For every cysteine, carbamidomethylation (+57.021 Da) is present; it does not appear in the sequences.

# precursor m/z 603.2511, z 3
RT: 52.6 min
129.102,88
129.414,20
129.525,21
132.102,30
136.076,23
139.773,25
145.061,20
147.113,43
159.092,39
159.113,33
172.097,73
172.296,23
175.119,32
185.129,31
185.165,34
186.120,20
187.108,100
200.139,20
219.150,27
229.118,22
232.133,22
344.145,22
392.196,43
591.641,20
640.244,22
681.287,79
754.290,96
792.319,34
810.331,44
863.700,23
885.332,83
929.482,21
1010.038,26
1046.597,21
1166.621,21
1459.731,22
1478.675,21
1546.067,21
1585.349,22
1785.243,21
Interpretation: SGWHGDNMLESSDNMK - 0.99
Molecular formula: C73H110N22O28S2 | Calculated mass: 1806.7301 Da | Termini: one end was not made by the enzyme | Residues the ladder does not order: S1-G2, W3-D6, S11-D13, N14-M15
Ion assignments: b7 754.29; y1-H2O 129.10; b8 885.33; y6 681.29; y7 810.33; y3 392.20; y1 147.11; immonium W 159.09; y7-H2O 792.32; b6 640.24; b2 145.06

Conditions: The proteins underwent trypsin digestion. These spectra were measured on Q Exactive.